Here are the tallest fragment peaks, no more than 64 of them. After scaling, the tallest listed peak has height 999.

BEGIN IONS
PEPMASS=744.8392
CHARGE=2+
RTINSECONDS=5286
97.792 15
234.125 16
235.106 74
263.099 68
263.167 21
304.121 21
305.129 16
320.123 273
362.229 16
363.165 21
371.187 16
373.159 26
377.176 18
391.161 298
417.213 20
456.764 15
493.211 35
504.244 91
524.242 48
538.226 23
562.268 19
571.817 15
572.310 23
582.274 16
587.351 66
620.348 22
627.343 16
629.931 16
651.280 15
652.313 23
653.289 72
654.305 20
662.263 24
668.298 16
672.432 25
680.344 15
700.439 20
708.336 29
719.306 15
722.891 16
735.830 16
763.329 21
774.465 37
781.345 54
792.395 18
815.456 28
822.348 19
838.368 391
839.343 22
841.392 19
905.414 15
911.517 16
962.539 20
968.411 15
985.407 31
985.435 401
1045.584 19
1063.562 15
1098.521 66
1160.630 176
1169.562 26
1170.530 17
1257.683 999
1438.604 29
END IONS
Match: DFGAIFGQEFSDR
Chance of being right: 99%
Modified residues: none; Formula: C67H93N17O22; Calculated monoisotopic mass: 1487.6681 Da; Explained intensity: 49%; Bond coverage: 9 of 12; Observed mass: 1487.664 Da; Order not fixed by the main ion series: D1-F2, S11-R13
Assignments:
985.435,y(8)
838.368,y(7)
391.161,b(4)
320.123,b(3)
504.244,b(5)
235.106,a(2)
653.289,y(5)
263.099,b(2)
1098.521,y(9)
781.345,y(6)
524.242,y(4)
708.336,b(7)
1169.562,y(10)
763.329,y(6)-H2O
363.165,a(4)
377.176,y(3)
735.830,precursor-H2O^2
680.344,a(7)
968.411,y(8)-NH3

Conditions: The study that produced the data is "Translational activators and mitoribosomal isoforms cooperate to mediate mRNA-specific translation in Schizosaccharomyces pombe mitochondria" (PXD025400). Source species: Schizosaccharomyces pombe 927. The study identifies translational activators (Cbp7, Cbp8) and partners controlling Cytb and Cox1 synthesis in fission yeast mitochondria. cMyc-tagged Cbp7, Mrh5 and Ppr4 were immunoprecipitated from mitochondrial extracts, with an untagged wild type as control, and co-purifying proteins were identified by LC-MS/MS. Sample conditions: material: mitochondria; extract: anti-cMyc immunoprecipitate. Digestion was done with trypsin. The data come from timsTOF Pro.